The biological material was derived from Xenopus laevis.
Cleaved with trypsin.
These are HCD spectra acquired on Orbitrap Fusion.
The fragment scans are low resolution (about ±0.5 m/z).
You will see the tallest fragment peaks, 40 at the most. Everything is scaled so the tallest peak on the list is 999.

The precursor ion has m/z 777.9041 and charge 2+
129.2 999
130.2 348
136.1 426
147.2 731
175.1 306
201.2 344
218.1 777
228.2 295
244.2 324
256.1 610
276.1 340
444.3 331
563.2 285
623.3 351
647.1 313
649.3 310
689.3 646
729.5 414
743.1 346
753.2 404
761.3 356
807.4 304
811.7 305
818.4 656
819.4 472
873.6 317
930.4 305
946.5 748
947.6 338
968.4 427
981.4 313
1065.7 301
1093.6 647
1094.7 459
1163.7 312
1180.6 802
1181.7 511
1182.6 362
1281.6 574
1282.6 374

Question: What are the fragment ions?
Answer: 147.2 -> y1 | 218.1 -> y2 | 444.3 -> y4 | 689.3 -> y7 | 818.4 -> y8 | 946.5 -> y9 | 1093.6 -> y10 | 1180.6 -> y11 | 1281.6 -> y12 | 175.1 -> b2 | 129.2 -> y1-H2O | 256.1 -> b3-H2O | 947.6 -> y9 13C | 1094.7 -> y10 13C | 1181.7 -> y11 13C | 1282.6 -> y12 13C

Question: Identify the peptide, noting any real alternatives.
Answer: SSVTSFQEASSLLAK (very high)

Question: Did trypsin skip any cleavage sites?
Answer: The peptide contains none.

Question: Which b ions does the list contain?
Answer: b2.

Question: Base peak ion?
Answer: At m/z 129.2 the ion is y1-H2O, which denotes the last residue (K), charge 1+ after loss of water.